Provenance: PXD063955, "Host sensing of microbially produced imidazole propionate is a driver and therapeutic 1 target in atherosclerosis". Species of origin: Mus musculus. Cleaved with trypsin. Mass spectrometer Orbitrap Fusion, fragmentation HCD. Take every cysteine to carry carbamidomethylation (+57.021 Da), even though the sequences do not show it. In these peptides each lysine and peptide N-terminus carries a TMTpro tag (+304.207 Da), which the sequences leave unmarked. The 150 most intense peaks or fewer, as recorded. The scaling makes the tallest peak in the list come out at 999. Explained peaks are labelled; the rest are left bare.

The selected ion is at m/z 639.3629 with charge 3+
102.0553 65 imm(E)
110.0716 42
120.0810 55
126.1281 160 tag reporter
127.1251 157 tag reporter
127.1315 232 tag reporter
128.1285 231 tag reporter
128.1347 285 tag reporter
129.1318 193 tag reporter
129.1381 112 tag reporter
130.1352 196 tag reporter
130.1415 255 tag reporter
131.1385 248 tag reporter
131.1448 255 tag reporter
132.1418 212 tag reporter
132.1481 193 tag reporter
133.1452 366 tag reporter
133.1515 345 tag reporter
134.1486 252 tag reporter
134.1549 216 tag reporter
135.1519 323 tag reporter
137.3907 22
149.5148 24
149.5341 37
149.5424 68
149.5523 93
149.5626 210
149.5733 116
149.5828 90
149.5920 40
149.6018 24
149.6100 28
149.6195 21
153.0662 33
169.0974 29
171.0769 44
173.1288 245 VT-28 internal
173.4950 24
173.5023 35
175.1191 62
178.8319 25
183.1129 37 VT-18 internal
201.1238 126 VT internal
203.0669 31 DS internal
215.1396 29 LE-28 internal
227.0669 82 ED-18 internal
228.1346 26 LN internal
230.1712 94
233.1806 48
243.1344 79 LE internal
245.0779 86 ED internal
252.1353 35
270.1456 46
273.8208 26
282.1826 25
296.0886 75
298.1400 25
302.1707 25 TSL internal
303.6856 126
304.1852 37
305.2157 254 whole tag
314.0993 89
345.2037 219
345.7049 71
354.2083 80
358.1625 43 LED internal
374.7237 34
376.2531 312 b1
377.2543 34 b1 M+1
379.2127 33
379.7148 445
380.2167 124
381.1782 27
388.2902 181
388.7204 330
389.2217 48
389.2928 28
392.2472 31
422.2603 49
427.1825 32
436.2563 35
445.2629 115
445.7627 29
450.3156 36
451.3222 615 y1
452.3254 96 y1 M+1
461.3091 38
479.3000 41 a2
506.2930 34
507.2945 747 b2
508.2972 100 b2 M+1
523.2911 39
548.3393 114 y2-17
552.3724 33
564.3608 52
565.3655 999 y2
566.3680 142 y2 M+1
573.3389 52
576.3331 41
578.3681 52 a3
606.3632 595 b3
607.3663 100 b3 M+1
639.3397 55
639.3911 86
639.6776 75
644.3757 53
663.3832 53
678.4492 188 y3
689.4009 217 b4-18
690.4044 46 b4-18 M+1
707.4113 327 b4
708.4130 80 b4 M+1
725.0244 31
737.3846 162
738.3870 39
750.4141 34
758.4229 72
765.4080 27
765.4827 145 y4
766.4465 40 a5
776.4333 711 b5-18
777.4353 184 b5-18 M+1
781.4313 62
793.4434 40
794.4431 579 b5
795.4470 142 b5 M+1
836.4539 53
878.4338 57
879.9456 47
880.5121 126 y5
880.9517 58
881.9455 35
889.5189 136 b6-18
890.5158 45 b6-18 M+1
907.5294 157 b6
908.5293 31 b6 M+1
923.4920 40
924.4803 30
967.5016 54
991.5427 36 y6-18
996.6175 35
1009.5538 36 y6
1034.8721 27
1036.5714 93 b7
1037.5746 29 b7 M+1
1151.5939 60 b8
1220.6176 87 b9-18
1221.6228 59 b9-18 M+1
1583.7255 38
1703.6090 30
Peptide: AMVTSLEDSLNK 99%
Modifications: only the fixed ones
Formula: C70[13C]14H144N16[15N]4O27S
Calculated mass: 1915.0582 Da
Intensity explained: 71%
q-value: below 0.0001
Taxon: Mus musculus
Order taken from the database: none